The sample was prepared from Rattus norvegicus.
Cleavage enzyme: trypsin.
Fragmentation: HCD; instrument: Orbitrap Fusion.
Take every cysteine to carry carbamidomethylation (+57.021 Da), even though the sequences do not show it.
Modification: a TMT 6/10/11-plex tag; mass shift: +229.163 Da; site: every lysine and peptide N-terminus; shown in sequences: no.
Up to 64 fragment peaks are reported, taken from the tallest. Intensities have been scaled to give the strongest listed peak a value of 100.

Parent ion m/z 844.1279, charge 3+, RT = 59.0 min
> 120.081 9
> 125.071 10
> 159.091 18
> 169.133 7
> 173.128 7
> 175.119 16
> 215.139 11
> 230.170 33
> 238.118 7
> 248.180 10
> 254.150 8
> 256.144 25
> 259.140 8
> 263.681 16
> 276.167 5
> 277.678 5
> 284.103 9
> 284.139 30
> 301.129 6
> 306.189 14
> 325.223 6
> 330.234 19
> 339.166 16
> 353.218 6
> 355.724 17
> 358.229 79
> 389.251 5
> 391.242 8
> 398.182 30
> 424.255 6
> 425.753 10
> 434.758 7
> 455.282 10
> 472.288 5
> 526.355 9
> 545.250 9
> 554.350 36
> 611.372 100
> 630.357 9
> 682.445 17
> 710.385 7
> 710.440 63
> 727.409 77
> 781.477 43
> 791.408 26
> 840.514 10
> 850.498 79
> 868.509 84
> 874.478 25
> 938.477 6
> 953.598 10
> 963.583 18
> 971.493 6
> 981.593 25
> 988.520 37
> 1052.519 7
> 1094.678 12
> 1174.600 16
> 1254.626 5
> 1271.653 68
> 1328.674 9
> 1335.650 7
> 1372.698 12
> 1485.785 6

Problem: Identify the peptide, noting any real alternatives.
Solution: QPVGVASIITPWNFPSAM[+15.9949]ITR
Confidence: confident
Lower-ranked matches: none in contention

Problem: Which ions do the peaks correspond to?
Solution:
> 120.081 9 F immonium
> 125.071 10 none
> 159.091 18 W immonium
> 169.133 7 none
> 173.128 7 none
> 175.119 16 y1
> 215.139 11 int IT
> 230.170 33 tag ion
> 238.118 7 none
> 248.180 10 none
> 254.150 8 int PVG
> 256.144 25 int PW-CO
> 259.140 8 y2-NH3
> 263.681 16 none
> 276.167 5 y2
> 277.678 5 none
> 284.103 9 none
> 284.139 30 int PW
> 301.129 6 int WN
> 306.189 14 none
> 325.223 6 none
> 330.234 19 a1
> 339.166 16 y6-NH3 2+
> 353.218 6 int PVGV
> 355.724 17 none
> 358.229 79 b1
> 389.251 5 y3
> 391.242 8 none
> 398.182 30 int PWN
> 424.255 6 int PVGVA
> 425.753 10 none
> 434.758 7 none
> 455.282 10 b2
> 472.288 5 y4-CH4SO
> 526.355 9 a3
> 545.250 9 int PWNF
> 554.350 36 b3
> 611.372 100 b4
> 630.357 9 y6-CH4SO
> 682.445 17 a5
> 710.385 7 none
> 710.440 63 b5
> 727.409 77 y7-CH4SO
> 781.477 43 b6
> 791.408 26 y7
> 840.514 10 a7
> 850.498 79 b7-H2O
> 868.509 84 b7
> 874.478 25 y8-CH4SO
> 938.477 6 y8
> 953.598 10 a8
> 963.583 18 b8-H2O
> 971.493 6 none
> 981.593 25 b8
> 988.520 37 y9-CH4SO
> 1052.519 7 y9
> 1094.678 12 b9
> 1174.600 16 y10-CH4SO
> 1254.626 5 none
> 1271.653 68 y11-CH4SO
> 1328.674 9 none
> 1335.650 7 y11
> 1372.698 12 y12-CH4SO
> 1485.785 6 y13-CH4SO

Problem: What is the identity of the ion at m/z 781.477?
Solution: It is b6 at m/z 781.477: the first 6 residues (QPVGVA), charge 1+.